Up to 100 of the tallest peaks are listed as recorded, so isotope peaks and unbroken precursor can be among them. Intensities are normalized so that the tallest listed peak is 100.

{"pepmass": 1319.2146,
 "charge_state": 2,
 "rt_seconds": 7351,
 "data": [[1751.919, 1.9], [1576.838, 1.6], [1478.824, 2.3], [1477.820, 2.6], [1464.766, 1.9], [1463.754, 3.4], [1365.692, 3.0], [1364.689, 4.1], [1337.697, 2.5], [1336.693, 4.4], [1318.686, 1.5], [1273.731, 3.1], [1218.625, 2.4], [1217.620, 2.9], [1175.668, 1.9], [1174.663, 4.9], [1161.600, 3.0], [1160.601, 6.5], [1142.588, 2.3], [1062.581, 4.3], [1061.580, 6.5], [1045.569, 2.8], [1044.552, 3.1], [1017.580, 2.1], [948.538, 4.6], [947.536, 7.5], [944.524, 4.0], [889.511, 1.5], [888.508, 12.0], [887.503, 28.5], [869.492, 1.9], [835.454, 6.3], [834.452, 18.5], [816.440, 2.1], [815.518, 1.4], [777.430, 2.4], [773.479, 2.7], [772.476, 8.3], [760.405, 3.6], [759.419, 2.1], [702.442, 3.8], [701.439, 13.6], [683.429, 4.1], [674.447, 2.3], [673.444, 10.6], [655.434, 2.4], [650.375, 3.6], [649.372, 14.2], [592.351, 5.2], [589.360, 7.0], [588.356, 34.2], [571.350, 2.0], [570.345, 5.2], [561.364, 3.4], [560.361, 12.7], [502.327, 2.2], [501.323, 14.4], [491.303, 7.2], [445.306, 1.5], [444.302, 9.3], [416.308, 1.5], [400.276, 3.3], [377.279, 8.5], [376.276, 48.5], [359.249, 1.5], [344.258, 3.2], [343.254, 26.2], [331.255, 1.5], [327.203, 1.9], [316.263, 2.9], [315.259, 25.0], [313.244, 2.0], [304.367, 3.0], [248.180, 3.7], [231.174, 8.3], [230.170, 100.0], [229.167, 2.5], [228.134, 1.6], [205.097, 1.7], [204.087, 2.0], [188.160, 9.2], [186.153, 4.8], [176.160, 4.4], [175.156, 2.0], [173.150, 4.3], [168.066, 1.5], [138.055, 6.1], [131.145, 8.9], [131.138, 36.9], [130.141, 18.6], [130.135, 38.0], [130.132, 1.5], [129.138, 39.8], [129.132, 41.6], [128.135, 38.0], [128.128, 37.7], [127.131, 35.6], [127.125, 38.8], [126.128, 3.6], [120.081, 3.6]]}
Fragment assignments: 376.276 [y1] | 491.303 [y2] | 592.351 [y3] | 649.372 [y4] | 777.430 [y5] | 834.452 [y6] | 947.536 [y7] | 1061.580 [y8] | 1174.663 [y9] | 1273.731 [y10] | 1477.820 [y12] | 343.254 [b1] | 444.302 [b2] | 501.323 [b3] | 588.356 [b4] | 701.439 [b5] | 772.476 [b6] | 887.503 [b7] | 944.524 [b8] | 1045.569 [b9] | 1160.601 [b10] | 1217.620 [b11] | 1364.689 [b12] | 1463.754 [b13] | 1576.838 [b14] | 359.249 [y1-NH3] | 759.419 [y5-H2O] | 760.405 [y5-NH3] | 816.440 [y6-H2O] | 1044.552 [y8-NH3] | 570.345 [b4-H2O] | 683.429 [b5-H2O] | 869.492 [b7-H2O] | 1142.588 [b10-H2O] | 315.259 [a1] | 416.308 [a2] | 560.361 [a4] | 673.444 [a5] | 1017.580 [a9] | 1336.693 [a12] | 205.097 [internal GF] | 228.134 [internal IN] | 327.203 [internal VIN] | 120.081 [immonium F] | 230.170 [tag ion] | 126.128 [reporter] | 127.125 [reporter] | 127.131 [reporter] | 128.128 [reporter] | 128.135 [reporter] | 129.132 [reporter] | 129.138 [reporter] | 130.132 [reporter] | 130.135 [reporter] | 130.141 [reporter] | 131.138 [reporter] | 131.145 [reporter] | 231.174 [tag ion M+1] | 316.263 [a1 M+1] | 344.258 [b1 M+1] | 377.279 [y1 M+1] | 445.306 [b2 M+1] | 502.327 [b3 M+1] | 561.364 [a4 M+1] | 571.350 [b4-H2O M+1] | 589.360 [b4 M+1] | 650.375 [y4 M+1] | 674.447 [a5 M+1] | 702.442 [b5 M+1] | 773.479 [b6 M+1] | 835.454 [y6 M+1] | 888.508 [b7 M+1] | 889.511 [b7 M+2] | 948.538 [y7 M+1] | 1062.581 [y8 M+1] | 1161.600 [b10 M+1] | 1175.668 [y9 M+1] | 1218.625 [b11 M+1] | 1337.697 [a12 M+1] | 1365.692 [b12 M+1] | 1464.766 [b13 M+1] | 1478.824 [y12 M+1]
Candidates: {"[+229.1629]-ITGSIADGTDGFVINLGQGTDK[+229.1629]": "secure"}
Modified residues: a TMT 6/10/11-plex tag on the N-terminus and a TMT 6/10/11-plex tag on K22 | Elemental formula: C109[13C]8H191N27[15N]2O39 | Theoretical neutral mass: 2636.4063 Da | Share of listed intensity explained: 94% | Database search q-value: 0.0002 | Protein match: Galectin-2 (LGALS2, P05162) | Location: 20-41 | Measured neutral mass: 2636.415 Da | Order not fixed by the main ion series: none

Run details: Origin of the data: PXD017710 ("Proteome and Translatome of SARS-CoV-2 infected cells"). The sample derives from Homo sapiens. Sample conditions: run type: fraction series; material: cells; fraction: 5. The digestion used trypsin. Peptides were fragmented with HCD and the spectra were recorded on Q Exactive HF.